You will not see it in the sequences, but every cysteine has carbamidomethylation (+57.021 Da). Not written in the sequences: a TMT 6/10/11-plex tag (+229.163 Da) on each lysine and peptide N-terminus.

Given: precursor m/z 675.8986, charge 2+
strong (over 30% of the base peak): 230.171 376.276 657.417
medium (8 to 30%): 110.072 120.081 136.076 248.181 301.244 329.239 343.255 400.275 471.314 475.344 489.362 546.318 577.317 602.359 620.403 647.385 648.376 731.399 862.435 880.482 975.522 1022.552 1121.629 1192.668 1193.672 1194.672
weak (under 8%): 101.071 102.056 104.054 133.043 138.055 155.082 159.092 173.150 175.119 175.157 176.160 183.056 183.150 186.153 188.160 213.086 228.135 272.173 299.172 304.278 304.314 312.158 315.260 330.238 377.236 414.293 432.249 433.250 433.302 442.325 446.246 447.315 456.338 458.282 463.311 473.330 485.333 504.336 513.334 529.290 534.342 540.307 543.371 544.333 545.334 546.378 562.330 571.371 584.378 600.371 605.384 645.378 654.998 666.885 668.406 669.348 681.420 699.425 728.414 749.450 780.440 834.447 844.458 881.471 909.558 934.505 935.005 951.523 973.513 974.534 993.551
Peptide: VAAMEMLK (prob. 99%)
PTMs: only the fixed ones | Formula: C54[13C]8H109N11[15N]2O15S2 | Calculated monoisotopic mass: 1349.7817 Da | Precursor mass error: +0.7 ppm | Intensity explained: 43% | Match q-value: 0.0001 | From protein: Unconventional myosin-Id (Myo1d, Q63357)
Labelled peaks: 376.276: y1 | 489.362: y2 | 620.403: y3 | 749.450: y4 | 880.482: y5 | 951.523: y6 | 1022.552: y7 | 329.239: b1 | 400.275: b2 | 471.314: b3 | 602.359: b4 | 731.399: b5 | 862.435: b6 | 975.522: b7 | 934.505: y6-NH3 | 301.244: a1 | 834.447: a6 | 666.885: parent-H2O^2+ | 102.056: E immonium | 104.054: M immonium | 230.171: whole tag

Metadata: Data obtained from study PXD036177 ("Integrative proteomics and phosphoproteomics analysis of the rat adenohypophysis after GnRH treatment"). The sample was prepared from Rattus norvegicus. Sample details: material: adenohypophysis; multiplexed conditions: negative control and GnRH (gonadorelin) treated. Digestion protease: trypsin. Note that the data were acquired on Q Exactive HF with HCD fragmentation.